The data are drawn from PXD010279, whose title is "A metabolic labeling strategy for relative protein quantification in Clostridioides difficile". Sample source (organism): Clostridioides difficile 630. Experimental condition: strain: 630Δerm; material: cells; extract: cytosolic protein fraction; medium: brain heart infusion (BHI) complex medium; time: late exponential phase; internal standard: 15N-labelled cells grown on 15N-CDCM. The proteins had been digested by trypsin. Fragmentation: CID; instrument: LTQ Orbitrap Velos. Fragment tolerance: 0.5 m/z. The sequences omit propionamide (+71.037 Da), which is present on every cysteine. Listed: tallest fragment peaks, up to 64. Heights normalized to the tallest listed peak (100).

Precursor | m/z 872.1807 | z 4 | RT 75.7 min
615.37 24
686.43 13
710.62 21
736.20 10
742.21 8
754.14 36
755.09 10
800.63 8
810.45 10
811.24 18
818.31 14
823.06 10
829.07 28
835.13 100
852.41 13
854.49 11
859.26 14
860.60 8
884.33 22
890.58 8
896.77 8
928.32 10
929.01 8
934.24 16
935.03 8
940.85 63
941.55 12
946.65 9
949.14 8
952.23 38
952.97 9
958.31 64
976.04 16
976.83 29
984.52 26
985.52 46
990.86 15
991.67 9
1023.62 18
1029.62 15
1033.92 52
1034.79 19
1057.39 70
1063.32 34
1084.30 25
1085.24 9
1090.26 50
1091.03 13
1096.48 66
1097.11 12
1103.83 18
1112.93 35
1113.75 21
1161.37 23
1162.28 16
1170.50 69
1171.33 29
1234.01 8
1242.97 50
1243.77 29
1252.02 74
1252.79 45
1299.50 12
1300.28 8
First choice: AEVTDVANAIYDGTDAIM[Oxidation]LSGETAAGKYPVEAVK (0.99)
Chemical formula: C151H241N37O55S | Precursor error: +0.5 ppm | Bonds covered: 10 of 33 | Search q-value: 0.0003 | Species: Clostridioides difficile | Neutral mass: 3484.694 Da | Stretches of unproven order: A1-V6, N8-I10, T14-D15, M18-L19, S20-K34
Labelled peaks: [(615.37, "b6+"), (686.43, "b7+"), (754.14, "y15++"), (835.13, "y24+++"), (860.60, "b17++"), (884.33, "y17++"), (934.24, "b18++ or y27+++"), (940.85, "y18++"), (976.04, "y19++"), (984.52, "b10+"), (1033.92, "b20++ or y20++"), (1084.30, "y21++"), (1112.93, "y22++"), (1170.50, "y23++"), (1252.02, "y24++")]